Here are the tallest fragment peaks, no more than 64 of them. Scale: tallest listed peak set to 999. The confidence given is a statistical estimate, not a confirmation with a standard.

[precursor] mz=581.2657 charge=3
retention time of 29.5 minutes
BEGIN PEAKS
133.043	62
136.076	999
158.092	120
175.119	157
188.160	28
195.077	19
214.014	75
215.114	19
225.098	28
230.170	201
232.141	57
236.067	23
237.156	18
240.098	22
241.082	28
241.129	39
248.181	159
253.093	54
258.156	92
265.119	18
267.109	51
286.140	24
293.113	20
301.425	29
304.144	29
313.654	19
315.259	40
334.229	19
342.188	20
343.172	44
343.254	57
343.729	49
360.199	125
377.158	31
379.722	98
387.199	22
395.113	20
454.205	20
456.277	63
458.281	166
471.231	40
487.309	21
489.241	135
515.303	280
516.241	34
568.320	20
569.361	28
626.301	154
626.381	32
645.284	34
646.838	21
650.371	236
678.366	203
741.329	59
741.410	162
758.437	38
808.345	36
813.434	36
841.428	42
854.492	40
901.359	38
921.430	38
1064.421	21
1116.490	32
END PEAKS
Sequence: [TMT6plex]-LDGYYC[Carbamidomethyl]DHEQGR - 99%
Modifications: a TMT 6/10/11-plex tag on the N-terminus and carbamidomethylation on C6
Molecular formula: C71[13C]4H109N20[15N]O25S
Theoretical neutral mass: 1740.7729 Da
Precursor error: +1.4 ppm
Matched intensity: 71%
Bonds covered: 11 of 11
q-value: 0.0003
Source protein: Disintegrin and metalloproteinase domain-containing protein 11 (Adam11, Q9R1V4)
Taxon: Mus musculus
Neutral mass: 1740.775 Da
Peak identities:
BEGIN PEAKS
133.043	62 = Imm-C(cam)
136.076	999 = Imm-Y
158.092	120 = y1-NH3
175.119	157 = y1
188.160	28 = none
195.077	19 = none
214.014	75 = none
215.114	19 = y2-NH3
225.098	28 = internal-DH-CO
230.170	201 = tag ion
232.141	57 = y2
236.067	23 = none
237.156	18 = none
240.098	22 = none
241.082	28 = none
241.129	39 = none
248.181	159 = none
253.093	54 = internal-DH
258.156	92 = none
265.119	18 = none
267.109	51 = internal-HE
286.140	24 = none
293.113	20 = none
301.425	29 = none
304.144	29 = none
313.654	19 = y5²⁺
315.259	40 = a1
334.229	19 = none
342.188	20 = y3-H2O
343.172	44 = y3-NH3
343.254	57 = b1
343.729	49 = none
360.199	125 = y3
377.158	31 = none
379.722	98 = none
387.199	22 = none
395.113	20 = none
454.205	20 = none
456.277	63 = none
458.281	166 = b2
471.231	40 = y4-H2O
487.309	21 = a3
489.241	135 = y4
515.303	280 = b3
516.241	34 = none
568.320	20 = none
569.361	28 = none
626.301	154 = y5
626.381	32 = none
645.284	34 = none
646.838	21 = none
650.371	236 = a4
678.366	203 = b4
741.329	59 = y6
741.410	162 = none
758.437	38 = none
808.345	36 = none
813.434	36 = a5
841.428	42 = b5
854.492	40 = none
901.359	38 = y7
921.430	38 = none
1064.421	21 = y8
1116.490	32 = b7
END PEAKS

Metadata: The sample derives from Mus musculus. Recorded for this sample: run type: fraction series; material: hippocampus; time: 12 months of age; extract: RIPA-insoluble fraction (8 M urea, 2% SDS); tmt mix: wild type and N40K transgenic; fraction: 32. Proteolytic enzyme: trypsin. Acquired on Q Exactive HF with HCD.